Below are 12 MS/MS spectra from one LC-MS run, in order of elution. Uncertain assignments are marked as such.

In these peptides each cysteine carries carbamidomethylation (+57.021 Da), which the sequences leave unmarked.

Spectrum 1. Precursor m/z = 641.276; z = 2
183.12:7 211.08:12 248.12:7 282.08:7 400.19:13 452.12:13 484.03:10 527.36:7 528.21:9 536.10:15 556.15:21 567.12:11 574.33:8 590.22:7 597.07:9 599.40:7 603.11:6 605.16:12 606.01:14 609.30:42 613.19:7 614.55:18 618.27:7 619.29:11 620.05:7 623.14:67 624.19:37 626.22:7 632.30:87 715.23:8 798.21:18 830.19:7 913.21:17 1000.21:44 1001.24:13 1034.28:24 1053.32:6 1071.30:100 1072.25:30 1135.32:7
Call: [+26.0157]-AIASDCADGM[+15.9949]TK [65%]; alternatively something else [35%]
Peak identities:
  1071.30 y10
  632.30 parent-18^2+
  1000.21 y9
  1072.25 y10 13C
  1034.28 b10
  798.21 y7
  913.21 y8
  536.10 y10^2+
  1001.24 y9 13C
  452.12 y4
  211.08 b2
  567.12 y5
  484.03 b5
  715.23 b7
  282.08 b3
  626.22 b6-18
  830.19 b8
  248.12 y2
  1135.32 b11
  183.12 a2
  1053.32 y10-18

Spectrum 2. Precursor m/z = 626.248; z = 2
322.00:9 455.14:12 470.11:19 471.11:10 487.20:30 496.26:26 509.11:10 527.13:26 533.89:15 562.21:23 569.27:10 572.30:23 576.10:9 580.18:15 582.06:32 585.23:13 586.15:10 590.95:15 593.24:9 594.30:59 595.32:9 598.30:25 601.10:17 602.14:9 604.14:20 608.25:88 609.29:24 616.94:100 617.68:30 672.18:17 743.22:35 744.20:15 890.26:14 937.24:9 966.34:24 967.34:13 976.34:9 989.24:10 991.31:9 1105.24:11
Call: M[+31.9898]PTM[+15.9949]AAMCYK [90%]
Chemical formula: C50H82N12O17S4
Calculated mass: 1250.4804 Da
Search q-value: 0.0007
From protein: Citrate synthase (gltA, P0ABH7)
Taxon: Escherichia coli
Stretches of unproven order: M1-P2, C8-Y9
Peak identities:
  616.94 parent-18^2+
  743.22 y6
  487.20 y8-18^2+
  496.26 y8^2+
  562.21 b5-18
  470.11 y3
  601.10 y4
  672.18 y5
  580.18 b5
  744.20 y6 13C
  890.26 y7
  1105.24 b9
  509.11 b4
  991.31 y8

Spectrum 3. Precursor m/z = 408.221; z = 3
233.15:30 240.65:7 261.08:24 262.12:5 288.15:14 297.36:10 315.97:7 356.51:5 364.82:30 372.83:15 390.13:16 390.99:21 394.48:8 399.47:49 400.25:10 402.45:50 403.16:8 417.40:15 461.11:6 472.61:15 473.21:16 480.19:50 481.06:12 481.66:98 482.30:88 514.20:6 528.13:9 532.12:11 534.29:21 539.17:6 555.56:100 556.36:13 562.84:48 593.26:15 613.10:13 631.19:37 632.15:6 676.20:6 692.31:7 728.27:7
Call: IFEANKPM[+31.9898]LK [85%]; alternatively something else [15%]
Chemical formula: C55H91N13O16S
Calculated mass: 1221.6427 Da
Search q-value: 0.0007
From protein: Potassium binding protein Kbp (kbp, P0ADE6)
Taxon: Escherichia coli
Stretches of unproven order: K6-K10
Peak identities:
  555.56 y9^2+
  481.66 y8^2+
  402.45 parent-18^3+
  233.15 a2
  261.08 b2
  390.13 b3
  417.40 y7^2+
  288.15 b5^2+
  461.11 b4

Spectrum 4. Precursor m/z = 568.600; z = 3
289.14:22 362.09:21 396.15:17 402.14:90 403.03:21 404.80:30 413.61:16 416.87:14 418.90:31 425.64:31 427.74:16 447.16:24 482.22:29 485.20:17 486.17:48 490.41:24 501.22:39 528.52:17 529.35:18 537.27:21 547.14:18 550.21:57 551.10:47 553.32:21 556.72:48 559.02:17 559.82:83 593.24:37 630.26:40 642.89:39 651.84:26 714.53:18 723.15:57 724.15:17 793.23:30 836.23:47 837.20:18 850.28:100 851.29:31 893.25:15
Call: EM[+15.9949]AHQQIGM[+31.9898]EVLNR [85%]; alternatively something else [15%]
Chemical formula: C68H114N22O25S2
Calculated mass: 1702.7767 Da
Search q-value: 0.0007
From protein: Translation initiation factor IF-3 (infC, P0A709)
Taxon: Escherichia coli
Stretches of unproven order: E1-M2, A3-H4, N13-R14
Peak identities:
  850.28 y7
  402.14 y3
  630.26 y5
  501.22 y4
  425.64 y7^2+
  851.29 y7 13C
  793.23 y6
  482.22 y8^2+
  651.84 b11^2+
  289.14 y2
  403.03 y3 13C
  714.53 y12^2+
  485.20 b4
  427.74 b7^2+

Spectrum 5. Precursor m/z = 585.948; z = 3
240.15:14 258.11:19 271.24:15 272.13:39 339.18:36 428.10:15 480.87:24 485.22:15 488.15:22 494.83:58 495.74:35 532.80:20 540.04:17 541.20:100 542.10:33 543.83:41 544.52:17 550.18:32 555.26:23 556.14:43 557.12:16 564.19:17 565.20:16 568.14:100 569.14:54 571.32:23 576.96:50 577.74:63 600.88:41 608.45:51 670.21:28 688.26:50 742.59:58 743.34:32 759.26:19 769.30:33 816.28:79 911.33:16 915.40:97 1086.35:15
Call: ADQIQW[+15.9949]SAGIEPGDPR [40%]; alternatively something else [60%]
Peak identities:
  541.20 y5
  742.59 b14^2+
  608.45 b11^2+
  556.14 b5
  543.83 b10^2+
  600.88 y11^2+
  272.13 y2
  542.10 y5 13C
  670.21 y6
  557.12 b5 13C
  911.33 y9
  271.24 y5^2+
  428.10 b4
  1086.35 b10

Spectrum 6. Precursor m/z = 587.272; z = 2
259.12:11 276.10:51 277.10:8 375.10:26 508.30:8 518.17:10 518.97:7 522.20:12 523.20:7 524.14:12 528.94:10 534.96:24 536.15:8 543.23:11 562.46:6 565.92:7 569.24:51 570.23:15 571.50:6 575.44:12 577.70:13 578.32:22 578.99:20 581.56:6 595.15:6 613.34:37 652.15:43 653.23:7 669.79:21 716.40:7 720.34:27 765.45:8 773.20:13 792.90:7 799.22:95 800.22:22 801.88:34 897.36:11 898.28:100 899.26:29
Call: FQVFGADAM[+31.9898]R [85%]; alternatively something else [15%]
Chemical formula: C51H76N14O16S
Calculated mass: 1172.5284 Da
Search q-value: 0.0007
From protein: 3-oxoacyl-[acyl-carrier-protein] synthase 1 (fabB, P0A953)
Taxon: Escherichia coli
Stretches of unproven order: F1-Q2, D7-R10
Peak identities:
  898.28 y8
  799.22 y7
  276.10 b2
  652.15 y6
  899.26 y8 13C
  375.10 b3
  800.22 y7 13C
  578.32 parent-18^2+
  522.20 b4
  524.14 y4
  259.12 b2-17
  653.23 y6 13C
  595.15 y5

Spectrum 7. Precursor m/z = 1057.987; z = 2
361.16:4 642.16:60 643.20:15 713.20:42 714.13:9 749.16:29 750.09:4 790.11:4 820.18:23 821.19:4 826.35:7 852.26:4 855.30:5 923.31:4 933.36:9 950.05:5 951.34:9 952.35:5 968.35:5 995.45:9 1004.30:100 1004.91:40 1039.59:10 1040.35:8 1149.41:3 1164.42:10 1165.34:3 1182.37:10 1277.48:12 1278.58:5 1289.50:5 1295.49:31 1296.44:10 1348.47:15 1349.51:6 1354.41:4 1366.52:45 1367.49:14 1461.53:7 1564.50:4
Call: EQDAPITADQLLAP[+15.9949]CDGER [40%]; alternatively something else [60%]
Peak identities:
  1366.52 b13
  1295.49 b12
  749.16 y6
  820.18 y7
  1348.47 b13-18
  1367.49 b13 13C
  1277.48 b12-18
  1164.42 b11-18
  1182.37 b11
  1296.44 b12 13C
  933.36 y8
  826.35 b8
  1289.50 y11
  821.19 y7 13C
  361.16 y3
  923.31 b9-18
  750.09 y6 13C

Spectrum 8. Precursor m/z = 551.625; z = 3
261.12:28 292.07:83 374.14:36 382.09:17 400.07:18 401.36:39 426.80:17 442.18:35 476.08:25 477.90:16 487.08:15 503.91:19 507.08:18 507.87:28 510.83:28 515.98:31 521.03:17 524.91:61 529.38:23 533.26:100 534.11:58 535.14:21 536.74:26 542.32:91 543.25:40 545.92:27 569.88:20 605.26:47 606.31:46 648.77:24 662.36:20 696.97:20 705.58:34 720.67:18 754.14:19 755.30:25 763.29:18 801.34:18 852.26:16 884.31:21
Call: FP[+15.9949]HPPLM[+15.9949]PVYPVAR [10%]; alternatively FPHP[+15.9949]PLM[+15.9949]PVYPVAR [10%]; alternatively FPHPP[+15.9949]LM[+15.9949]PVYPVAR [10%]; alternatively something else [70%]
The peaks do not settle the modification site.
Peak identities (top candidate):
  524.91 b9^2+
  605.26 y5
  401.36 y7^2+
  442.18 y4
  705.58 b6
  515.98 b9-18^2+
  261.12 b2
  545.92 parent-18^3+
  696.97 y12^2+
  801.34 y7
  426.80 b7^2+
  852.26 b7

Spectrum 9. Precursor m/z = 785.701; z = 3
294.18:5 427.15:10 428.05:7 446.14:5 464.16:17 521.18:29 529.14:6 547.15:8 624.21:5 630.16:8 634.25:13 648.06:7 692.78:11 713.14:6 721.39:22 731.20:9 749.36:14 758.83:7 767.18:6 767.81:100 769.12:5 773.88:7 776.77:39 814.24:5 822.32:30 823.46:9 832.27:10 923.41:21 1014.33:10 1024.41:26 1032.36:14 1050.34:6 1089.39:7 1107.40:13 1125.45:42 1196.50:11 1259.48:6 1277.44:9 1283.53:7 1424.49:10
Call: unassigned

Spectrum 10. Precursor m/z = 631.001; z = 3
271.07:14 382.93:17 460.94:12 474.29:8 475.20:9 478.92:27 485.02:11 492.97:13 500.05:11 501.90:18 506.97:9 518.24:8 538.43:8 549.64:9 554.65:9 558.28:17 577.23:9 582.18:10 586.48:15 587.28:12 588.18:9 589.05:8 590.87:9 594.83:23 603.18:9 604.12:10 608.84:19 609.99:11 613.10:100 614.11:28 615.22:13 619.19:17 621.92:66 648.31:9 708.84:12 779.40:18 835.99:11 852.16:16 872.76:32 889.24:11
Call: GYINSLGALTGGQALQ[+0.9840]QAK [30%]; alternatively GYINSLGALTGGQALQQ[+0.9840]AK [30%]; alternatively GYINSLGALTGGQ[+0.9840]ALQQAK [15%]; alternatively something else [25%]
The peaks do not settle the modification site.
Peak identities (top candidate):
  621.92 y13^2+
  872.76 b18^2+
  501.90 y10^2+
  779.40 y16^2+
  558.28 y11^2+
  708.84 b15^2+
  835.99 y17^2+
  648.31 b6
  475.20 y4
  518.24 b5-17

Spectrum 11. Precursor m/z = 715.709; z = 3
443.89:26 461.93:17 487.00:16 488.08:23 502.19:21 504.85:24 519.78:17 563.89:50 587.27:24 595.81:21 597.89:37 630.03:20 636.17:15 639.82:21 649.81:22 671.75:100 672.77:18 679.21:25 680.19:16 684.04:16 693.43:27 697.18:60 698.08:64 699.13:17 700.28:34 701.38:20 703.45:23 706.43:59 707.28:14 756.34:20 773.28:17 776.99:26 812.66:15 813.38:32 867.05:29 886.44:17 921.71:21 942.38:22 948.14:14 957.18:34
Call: TFETINPANGNVLATVQAAGR at M+1 [70%]; alternatively something else [30%]
Peak identities:
  671.75 y14^2+
  706.43 b6
  957.18 b19^2+
  776.99 y16^2+
  443.89 y9^2+
  921.71 b18^2+
  502.19 y5
  630.03 b12^2+
  773.28 y8
  886.44 y9
  636.17 y13^2+
  707.28 b6 13C

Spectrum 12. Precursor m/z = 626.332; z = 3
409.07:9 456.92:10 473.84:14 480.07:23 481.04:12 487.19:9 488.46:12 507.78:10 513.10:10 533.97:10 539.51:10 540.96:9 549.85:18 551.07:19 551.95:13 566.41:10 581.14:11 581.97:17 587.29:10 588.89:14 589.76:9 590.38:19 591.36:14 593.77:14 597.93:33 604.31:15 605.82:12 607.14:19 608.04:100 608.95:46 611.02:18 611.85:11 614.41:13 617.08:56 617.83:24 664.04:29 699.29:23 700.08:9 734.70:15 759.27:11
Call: TTTGDGIVAGLQVLAAM[+31.9898]AR [40%]; alternatively something else [60%]
Peak identities:
  480.07 y4
  699.29 b15^2+
  551.07 y5
  409.07 y3

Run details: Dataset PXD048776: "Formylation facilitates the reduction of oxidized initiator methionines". The sample was sourced from Escherichia coli. Sample conditions: method: C18 nanoLC, Orbitrap Fusion Lumos, positive mode, DDA CID. Proteins were proteolysed with trypsin. Fragmentation was done with CID. Fragments were measured at unit resolution, so match them within 0.5 m/z.